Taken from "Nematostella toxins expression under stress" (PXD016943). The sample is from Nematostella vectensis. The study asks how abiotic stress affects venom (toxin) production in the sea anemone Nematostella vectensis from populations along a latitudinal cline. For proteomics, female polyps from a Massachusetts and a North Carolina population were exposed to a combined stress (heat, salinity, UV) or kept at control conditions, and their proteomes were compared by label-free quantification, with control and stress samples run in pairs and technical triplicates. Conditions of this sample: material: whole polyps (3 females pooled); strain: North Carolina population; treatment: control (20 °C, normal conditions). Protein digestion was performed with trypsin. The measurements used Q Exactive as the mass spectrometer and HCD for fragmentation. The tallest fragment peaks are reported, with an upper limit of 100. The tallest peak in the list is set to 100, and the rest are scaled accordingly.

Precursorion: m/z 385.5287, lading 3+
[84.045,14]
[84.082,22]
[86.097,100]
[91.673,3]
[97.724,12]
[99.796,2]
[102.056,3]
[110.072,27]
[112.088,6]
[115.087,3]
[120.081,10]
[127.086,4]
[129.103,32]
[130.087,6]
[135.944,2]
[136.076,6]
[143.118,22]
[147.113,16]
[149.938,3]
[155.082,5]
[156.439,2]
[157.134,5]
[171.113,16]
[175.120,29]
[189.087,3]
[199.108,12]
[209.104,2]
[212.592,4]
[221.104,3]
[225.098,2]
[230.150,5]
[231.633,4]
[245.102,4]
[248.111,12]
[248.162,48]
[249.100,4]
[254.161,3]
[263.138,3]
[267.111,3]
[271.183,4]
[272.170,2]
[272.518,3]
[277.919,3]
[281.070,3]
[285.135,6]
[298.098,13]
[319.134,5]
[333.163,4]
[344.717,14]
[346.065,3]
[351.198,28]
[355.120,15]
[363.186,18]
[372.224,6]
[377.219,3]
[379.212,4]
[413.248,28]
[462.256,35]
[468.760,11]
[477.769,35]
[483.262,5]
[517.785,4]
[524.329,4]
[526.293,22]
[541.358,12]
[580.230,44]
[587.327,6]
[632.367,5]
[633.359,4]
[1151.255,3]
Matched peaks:
147.113: y1 +K
248.162: y2 +T
363.186: y3 +D
462.256: y4 +V
231.633: y4++
632.367: y6 +GI
298.098: b2 +C(cam)H
355.120: b3 +G
580.230: b6 +PAG
129.103: y1-H2O
130.087: y1-NH3
230.150: y2-H2O
127.086: internal GP-CO
143.118: internal GI-CO
155.082: internal GP
171.113: internal GI
84.082: immonium K-NH3
86.097: immonium L/I
110.072: immonium H
Candidate peptides: {"C(cam)HGPAGIVDTK": "high"}
Chemical formula: C48H79N15O16S
Calculated mass: 1153.5550 Da
Precursor mass error: +8.0 ppm
Intensity explained: 54%
Protein: DJ-1/PfpI domain-containing protein (NEMVEDRAFT_v1g231045, A7SWG9)
Position in protein: 127-137
Observed mass: 1153.564 Da
Termini: one end was not made by the enzyme